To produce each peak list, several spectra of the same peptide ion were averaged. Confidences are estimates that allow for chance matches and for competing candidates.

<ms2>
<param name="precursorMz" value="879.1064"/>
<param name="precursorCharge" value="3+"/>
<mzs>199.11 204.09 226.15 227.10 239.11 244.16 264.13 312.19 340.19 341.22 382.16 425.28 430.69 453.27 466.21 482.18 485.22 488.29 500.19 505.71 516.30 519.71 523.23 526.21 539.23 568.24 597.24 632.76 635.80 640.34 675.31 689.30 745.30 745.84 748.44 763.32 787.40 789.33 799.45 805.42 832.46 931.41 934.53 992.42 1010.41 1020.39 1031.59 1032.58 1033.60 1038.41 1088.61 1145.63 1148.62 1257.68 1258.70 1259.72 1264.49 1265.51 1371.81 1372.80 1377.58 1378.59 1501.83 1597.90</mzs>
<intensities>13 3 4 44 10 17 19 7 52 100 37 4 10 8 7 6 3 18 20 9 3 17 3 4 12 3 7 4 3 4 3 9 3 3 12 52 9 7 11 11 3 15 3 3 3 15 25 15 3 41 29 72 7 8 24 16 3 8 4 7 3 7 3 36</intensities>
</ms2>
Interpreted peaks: 244.16 (y2 +PK) | 341.22 (y3 +P) | 488.29 (y4 +F) | 748.44 (y6 +FL) | 934.53 (y8 +SV) | 1031.59 (y9 +P) | 516.30 (y9++) | 1088.61 (y10 +G) | 1145.63 (y11 +G) | 1258.70 (y12 +L) | 1371.81 (y13 +L) | 1597.90 (y15 +PE) | 799.45 (y15++) | 239.11 (b2 +TH) | 500.19 (b4 +TC(cam)) | 597.24 (b5 +P) | 1038.41 (b9) | 519.71 (b9++) | 568.24 (b10++ +P) | 1264.49 (b11 +E) | 632.76 (b11++) | 1377.58 (b12 +L) | 689.30 (b12++) | 745.84 (b13++ +L) | 226.15 (y2-H2O) | 482.18 (b4-H2O) | 1020.39 (b9-H2O) | 1010.41 (a9) | 199.11 (internal-PE-CO) | 227.10 (internal-PE) | 340.19 (internal-PEL) | 453.27 (internal-PELL) | 539.23 (internal-PPC(cam)P(ox)A) | 1032.58 (y9 M+1) | 1033.60 (y9 M+2) | 1259.72 (y12 M+1)
Interpretation: THTC(cam)PPC(cam)P(ox)APELLGGPSVFLFPPK - 0.45; alternatively THTC(cam)PP(ox)C(cam)PAPELLGGPSVFLFPPK - 0.45; alternatively THTC(cam)P(ox)PC(cam)PAPELLGGPSVFLFPPK - 0.05
The fragments leave the site open.

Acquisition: Fragmentation used: HCD.